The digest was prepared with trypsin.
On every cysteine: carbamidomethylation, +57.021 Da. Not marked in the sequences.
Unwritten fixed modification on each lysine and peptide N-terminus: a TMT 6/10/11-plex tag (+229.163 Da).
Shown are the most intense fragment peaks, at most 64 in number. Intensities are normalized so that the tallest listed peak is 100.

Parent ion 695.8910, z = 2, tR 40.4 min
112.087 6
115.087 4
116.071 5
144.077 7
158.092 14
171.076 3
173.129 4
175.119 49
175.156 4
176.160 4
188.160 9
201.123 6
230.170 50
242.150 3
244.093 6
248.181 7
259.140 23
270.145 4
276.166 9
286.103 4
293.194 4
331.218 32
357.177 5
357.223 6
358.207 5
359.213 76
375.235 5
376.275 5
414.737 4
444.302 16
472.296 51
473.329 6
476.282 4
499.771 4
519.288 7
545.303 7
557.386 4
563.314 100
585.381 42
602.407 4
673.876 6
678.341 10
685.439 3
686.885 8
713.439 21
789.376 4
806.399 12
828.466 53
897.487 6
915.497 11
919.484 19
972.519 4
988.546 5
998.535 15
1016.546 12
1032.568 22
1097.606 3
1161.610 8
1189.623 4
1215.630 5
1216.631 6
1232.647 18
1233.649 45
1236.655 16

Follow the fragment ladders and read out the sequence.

A neutral mass of 1389.767 Da follows from the precursor at m/z 695.8910 with charge 2+.

The y series is read from the C-terminus and starts from water plus a proton (19.018):
y1 175.119: +156.101 = R
y2 276.166: +101.047 = T
y3 375.235: +99.069 = V
y4 476.282: +101.047 = T
y5 563.314: +87.032 = S
y6 678.341: +115.027 = D
y7 806.399: +128.058 = Q
y8 919.484: +113.085 = L/I
y9 1032.568: +113.084 = L/I
Taking the last y ion from MH+ leaves 358.21 = E with the terminal +229.16

From the N-terminus, the b series, with one proton (1.007) as its origin:
b1 359.213: +358.206 = E with the terminal +229.16
b2 472.296: +113.083 = L/I
b3 585.381: +113.085 = L/I
b4 713.439: +128.058 = Q
b5 828.466: +115.027 = D
b6 915.497: +87.031 = S
b7 1016.546: +101.049 = T
MH+ less water exceeds the last b ion by 356.22, corresponding to a gap of unknown composition

The matched sequence, EILQDSTVTR, has a theoretical mass of 1389.767 Da. The masses do not tell L from I, so that choice is not read from the ladders.

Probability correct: 99%
Matched peaks: 112.09 = immonium R-NH3 | 158.09 = y1-NH3 | 173.13 = internal TV-CO | 175.12 = y1 | 201.12 = internal TV | 230.17 = whole tag | 242.15 = internal LQ | 244.09 = internal QD | 259.14 = y2-NH3 | 276.17 = y2 | 331.22 = a1 | 357.18 = internal LQD | 357.22 = y3-H2O | 358.21 = y3-NH3 | 359.21 = b1 | 375.24 = y3 | 444.30 = a2 | 472.30 = b2 | 476.28 = y4 | 545.30 = y5-H2O | 557.39 = a3 | 563.31 = y5 | 585.38 = b3 | 678.34 = y6 | 685.44 = a4 | 686.89 = prec-H2O^2 | 713.44 = b4 | 789.38 = y7-NH3 | 806.40 = y7 | 828.47 = b5 | 897.49 = b6-H2O | 915.50 = b6 | 919.48 = y8 | 988.55 = a7 | 998.54 = b7-H2O | 1016.55 = b7 | 1032.57 = y9 | 1097.61 = b8-H2O